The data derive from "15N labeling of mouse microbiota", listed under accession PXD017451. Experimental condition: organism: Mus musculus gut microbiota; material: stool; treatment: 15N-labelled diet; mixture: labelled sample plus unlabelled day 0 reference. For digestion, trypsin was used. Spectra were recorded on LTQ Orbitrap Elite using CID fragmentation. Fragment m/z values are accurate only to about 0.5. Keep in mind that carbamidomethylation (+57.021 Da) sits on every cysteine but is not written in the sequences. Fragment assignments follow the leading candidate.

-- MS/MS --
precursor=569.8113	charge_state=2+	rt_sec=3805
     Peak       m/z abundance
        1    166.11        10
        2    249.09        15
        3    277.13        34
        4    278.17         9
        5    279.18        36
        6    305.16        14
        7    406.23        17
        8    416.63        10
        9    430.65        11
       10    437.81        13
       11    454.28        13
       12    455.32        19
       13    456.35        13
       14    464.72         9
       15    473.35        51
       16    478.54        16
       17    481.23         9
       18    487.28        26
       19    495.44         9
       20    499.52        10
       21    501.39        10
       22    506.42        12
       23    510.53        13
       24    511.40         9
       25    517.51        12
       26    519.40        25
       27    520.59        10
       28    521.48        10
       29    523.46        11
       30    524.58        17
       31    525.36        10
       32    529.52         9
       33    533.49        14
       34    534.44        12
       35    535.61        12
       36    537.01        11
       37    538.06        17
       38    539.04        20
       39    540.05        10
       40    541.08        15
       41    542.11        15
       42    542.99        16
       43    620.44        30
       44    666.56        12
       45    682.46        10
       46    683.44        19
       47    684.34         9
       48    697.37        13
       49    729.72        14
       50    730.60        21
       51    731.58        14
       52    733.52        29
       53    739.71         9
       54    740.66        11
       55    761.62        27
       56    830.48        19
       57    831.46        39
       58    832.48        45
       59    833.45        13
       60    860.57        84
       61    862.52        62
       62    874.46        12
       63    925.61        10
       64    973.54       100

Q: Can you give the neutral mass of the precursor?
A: 1137.608 Da = 2 × (m/z − 1.00728).

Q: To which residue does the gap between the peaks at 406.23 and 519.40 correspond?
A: Spacing 113.17 -> leucine or isoleucine (L/I), residue mass 113.08.

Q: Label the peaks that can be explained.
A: y1+ (166.11); y2+ (279.18); y4+ (506.42); y5+ (620.44); y6+ (733.52); y7+ (862.52); b2+ (277.13); b3+ (406.23); b4+ (519.40); b7+ (860.57); b8+ (973.54); b4-H2O+ (501.39); a2+ (249.09); b4+ iso1 (520.59)

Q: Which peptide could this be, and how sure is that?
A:
1. FEEINKVLF (0.99)

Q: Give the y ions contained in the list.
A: y1, y2, y4, y5, y6 and y7.